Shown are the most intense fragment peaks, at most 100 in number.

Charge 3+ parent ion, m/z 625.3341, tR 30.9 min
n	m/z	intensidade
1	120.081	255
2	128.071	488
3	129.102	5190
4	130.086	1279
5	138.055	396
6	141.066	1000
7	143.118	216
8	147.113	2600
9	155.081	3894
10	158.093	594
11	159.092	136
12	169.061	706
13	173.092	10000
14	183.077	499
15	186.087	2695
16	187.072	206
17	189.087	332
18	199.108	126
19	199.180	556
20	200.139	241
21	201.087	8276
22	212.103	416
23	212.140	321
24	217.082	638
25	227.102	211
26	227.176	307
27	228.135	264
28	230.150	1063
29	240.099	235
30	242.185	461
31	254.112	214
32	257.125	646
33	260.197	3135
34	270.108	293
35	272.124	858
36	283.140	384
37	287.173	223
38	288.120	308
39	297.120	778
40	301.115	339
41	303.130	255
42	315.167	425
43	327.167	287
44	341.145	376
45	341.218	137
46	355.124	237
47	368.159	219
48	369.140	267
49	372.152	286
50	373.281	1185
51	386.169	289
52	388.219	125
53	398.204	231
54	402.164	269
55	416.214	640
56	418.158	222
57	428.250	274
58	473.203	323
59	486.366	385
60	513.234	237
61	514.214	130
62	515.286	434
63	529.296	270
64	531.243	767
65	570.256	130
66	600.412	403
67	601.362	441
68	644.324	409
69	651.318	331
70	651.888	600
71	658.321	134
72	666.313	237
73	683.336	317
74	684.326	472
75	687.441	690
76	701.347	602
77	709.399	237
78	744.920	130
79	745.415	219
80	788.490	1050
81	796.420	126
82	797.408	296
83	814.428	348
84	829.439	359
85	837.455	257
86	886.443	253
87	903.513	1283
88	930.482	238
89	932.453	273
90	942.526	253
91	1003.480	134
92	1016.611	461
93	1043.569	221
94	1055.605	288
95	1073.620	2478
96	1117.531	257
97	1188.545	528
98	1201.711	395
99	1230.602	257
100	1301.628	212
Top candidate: AEANADTKGLDTSNLIIK
Reliability: 99%
PTMs: none; Calculated mass: 1872.9793 Da; Precursor mass error: +0.6 ppm; Share of listed intensity explained: 74%; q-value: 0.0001; Measured neutral mass: 1872.980 Da; Order not fixed by the main ion series: A1-E2
Interpreted peaks:
129.102 y1-H2O
130.086 y1-NH3
147.113 y1
158.093 int(AN-CO)
173.092 a2
183.077 b2-H2O
186.087 int(AN)
187.072 int(AD)
189.087 int(TS)
199.180 int(LI-CO)
200.139 int(NL-CO)
201.087 b2
212.140 int(TK-H2O)
217.082 int(DT)
227.176 int(LI)
228.135 int(NL)
230.150 int(TK)
242.185 y2-H2O
254.112 b3-H2O
257.125 int(ANA)
260.197 y2
270.108 int(ADT-H2O)
272.124 b3
287.173 int(TKG)
288.120 int(ADT)
301.115 int(NAD)
303.130 int(TSN)
315.167 int(SNL)
341.218 int(NLI)
368.159 b4-H2O
369.140 b4-NH3
372.152 int(ANAD)
373.281 y3
386.169 b4
402.164 int(NADT)
416.214 int(ADTK)
418.158 int(DTSN)
428.250 int(SNLI)
486.366 y4
600.412 y5
601.362 y11 2+
651.888 y12 2+
687.441 y6
709.399 y13 2+
744.920 y14 2+
745.415 y14 2+ iso1
788.490 y7
837.455 y16 2+
903.513 y8
1016.611 y9
1055.605 y10-H2O
1073.620 y10
1201.711 y11

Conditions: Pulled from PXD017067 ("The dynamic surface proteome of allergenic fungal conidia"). Experimental condition: organism: Alternaria alternata; material: resting conidia. The enzyme used for digestion was trypsin. Spectrometer: Q Exactive.